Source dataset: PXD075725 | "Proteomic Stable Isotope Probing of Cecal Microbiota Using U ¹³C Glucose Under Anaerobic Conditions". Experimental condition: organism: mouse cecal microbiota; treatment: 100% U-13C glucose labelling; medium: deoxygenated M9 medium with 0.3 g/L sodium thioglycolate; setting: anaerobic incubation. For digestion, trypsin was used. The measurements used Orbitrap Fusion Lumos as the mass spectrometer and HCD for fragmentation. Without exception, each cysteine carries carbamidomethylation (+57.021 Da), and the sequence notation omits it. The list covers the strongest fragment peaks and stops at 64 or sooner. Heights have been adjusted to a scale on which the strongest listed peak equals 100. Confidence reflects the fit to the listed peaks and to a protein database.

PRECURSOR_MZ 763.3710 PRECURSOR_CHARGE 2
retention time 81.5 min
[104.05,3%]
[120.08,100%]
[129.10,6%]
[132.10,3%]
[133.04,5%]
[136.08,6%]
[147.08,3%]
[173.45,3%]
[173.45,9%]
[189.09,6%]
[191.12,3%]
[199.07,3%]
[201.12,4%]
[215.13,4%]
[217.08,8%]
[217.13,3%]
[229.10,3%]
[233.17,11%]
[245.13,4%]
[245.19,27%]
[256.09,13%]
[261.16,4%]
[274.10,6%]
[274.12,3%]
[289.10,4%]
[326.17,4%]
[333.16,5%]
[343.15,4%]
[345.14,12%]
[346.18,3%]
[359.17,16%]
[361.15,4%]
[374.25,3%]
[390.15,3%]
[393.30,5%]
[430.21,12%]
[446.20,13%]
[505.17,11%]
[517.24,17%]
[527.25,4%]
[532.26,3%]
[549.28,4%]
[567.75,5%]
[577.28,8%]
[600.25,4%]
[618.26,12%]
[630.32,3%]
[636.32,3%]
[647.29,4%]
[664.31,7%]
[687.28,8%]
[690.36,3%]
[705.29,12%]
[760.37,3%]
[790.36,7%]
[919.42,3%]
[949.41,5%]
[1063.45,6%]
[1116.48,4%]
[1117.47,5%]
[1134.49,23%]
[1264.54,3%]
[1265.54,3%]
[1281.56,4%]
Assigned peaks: 120.08 imm. F | 132.10 y1 | 133.04 imm. C(cam) | 189.09 a2 | 199.07 b2-H2O | 201.12 internal IS | 217.08 b2 | 217.13 internal PF-CO | 233.17 internal FI-CO | 245.13 internal PF | 245.19 y2 | 256.09 b3-H2O | 261.16 internal FI | 274.10 b3 | 274.12 internal CI | 289.10 internal GAC | 333.16 internal FNA | 343.15 internal CIS-H2O | 345.14 b4 | 359.17 internal PFN | 361.15 internal CIS | 374.25 y3-H2O | 390.15 internal TGAC | 430.21 internal PFNA | 446.20 internal SPFN | 505.17 b5 | 577.28 internal PFNAF | 600.25 b6-H2O | 618.26 b6 | 687.28 b7-H2O | 690.36 internal PFNAFI | 705.29 b7 | 949.41 b9 | 1063.45 b10 | 1116.48 b11-H2O | 1117.47 b11-NH3 | 1134.49 b11 | 1264.54 b12-NH3 | 1265.54 b12-NH3 isotope | 1281.56 b12
Peptide call: DTGACISPFNAFIL
Confidence in the match: 99%
Lower-ranked matches: -
Theoretical neutral mass: 1524.7283 Da; Mass error: -0.5 ppm; Explained intensity: 77%; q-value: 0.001; Observed mass: 1524.727 Da; Residues whose order the peaks leave open: D1-T2, P8-F9